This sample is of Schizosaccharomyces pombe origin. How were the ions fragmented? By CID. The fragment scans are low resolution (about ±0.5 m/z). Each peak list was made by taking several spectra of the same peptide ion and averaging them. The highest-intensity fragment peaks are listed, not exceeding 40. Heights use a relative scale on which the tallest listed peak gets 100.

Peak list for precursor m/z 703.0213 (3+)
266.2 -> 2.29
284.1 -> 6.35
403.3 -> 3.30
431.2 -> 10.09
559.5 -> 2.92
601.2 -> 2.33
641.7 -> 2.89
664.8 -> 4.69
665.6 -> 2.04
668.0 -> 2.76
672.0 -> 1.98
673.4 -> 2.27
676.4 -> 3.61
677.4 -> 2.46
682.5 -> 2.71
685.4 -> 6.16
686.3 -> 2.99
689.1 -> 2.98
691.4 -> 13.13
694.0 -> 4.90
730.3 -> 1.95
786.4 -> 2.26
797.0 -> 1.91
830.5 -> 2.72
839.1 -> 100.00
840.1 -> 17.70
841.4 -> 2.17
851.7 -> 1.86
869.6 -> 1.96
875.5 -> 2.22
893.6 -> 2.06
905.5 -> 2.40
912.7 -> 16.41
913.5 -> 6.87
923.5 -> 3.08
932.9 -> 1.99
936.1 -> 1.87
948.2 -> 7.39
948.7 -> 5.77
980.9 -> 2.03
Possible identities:
#1 DPAFPGSLISSAAYEFGLHK [very likely]
Mods: none | Calculated monoisotopic mass: 2106.0422 Da | Cleavages seen: 6 of 19 | Protein's organism: Schizosaccharomyces pombe | Stretches of unproven order: D1-P2, A3-F4, P5-A13, F16-H19
Peak identities:
mz,ion
601.2,y5
730.3,y6
893.6,y7
839.1,y16++
948.2,y18++
431.2,b4
980.9,b19++
875.5,y7-H2O
912.7,y17++ or b18++